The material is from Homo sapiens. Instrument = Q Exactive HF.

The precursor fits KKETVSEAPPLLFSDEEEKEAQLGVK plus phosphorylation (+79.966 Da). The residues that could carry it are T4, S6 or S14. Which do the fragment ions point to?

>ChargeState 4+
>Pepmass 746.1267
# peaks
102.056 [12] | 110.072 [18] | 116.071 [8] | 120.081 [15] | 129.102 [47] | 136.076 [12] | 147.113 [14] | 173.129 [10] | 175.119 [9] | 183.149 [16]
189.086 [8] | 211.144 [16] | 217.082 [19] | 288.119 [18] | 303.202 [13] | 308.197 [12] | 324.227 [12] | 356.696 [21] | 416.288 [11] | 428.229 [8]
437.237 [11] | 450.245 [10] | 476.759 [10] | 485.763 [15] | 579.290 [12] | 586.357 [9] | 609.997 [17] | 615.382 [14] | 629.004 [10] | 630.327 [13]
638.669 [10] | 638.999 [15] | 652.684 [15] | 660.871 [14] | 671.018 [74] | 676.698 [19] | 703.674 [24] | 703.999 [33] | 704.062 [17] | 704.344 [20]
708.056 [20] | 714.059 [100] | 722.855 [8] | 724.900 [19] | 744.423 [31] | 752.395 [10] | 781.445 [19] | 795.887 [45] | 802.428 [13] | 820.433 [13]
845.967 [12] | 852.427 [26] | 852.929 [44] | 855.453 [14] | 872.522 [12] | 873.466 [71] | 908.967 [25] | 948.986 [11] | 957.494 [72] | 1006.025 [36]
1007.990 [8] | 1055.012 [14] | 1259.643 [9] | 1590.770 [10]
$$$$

For b9 2+ at 485.763, y18 3+ at 703.674 and b8 at 873.466, S14 gives a match and placement on S6 gives none. For b9 2+ at 485.763, y18 3+ at 703.674 and b8 at 873.466, S14 gives a match and placement on T4 gives none. The peptide is KKETVSEAPPLLFS[Phospho]DEEEKEAQLGVK; the site is S14.

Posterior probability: 99%
Matched peaks: [(102.056, "Imm-E"), (120.081, "Imm-F"), (129.102, "b2 2+"), (147.113, "y1"), (183.149, "PL-CO internal"), (189.086, "SE-CO internal"), (211.144, "PL internal"), (217.082, "SE internal"), (288.119, "SEA internal"), (303.202, "y3"), (308.197, "y6 2+"), (324.227, "PLL internal"), (416.288, "y4"), (428.229, "b8-H2O 2+"), (437.237, "b8 2+"), (476.759, "b9-H2O 2+"), (485.763, "b9 2+"), (586.357, "b5"), (615.382, "y6"), (630.327, "y11 2+"), (703.674, "y18 3+"), (703.999, "b18 3+"), (704.344, "b18 3+ 13C"), (744.423, "y7"), (795.887, "b14-NH3 2+"), (802.428, "b7"), (852.427, "y15-H3PO4 2+"), (852.929, "b15-H2O 2+"), (855.453, "b8-H2O"), (872.522, "y8"), (873.466, "b8"), (908.967, "y16-H3PO4 2+"), (957.494, "y17-H3PO4 2+"), (1006.025, "y18-H3PO4 2+"), (1055.012, "y18 2+"), (1259.643, "y11"), (1590.770, "b14-NH3")]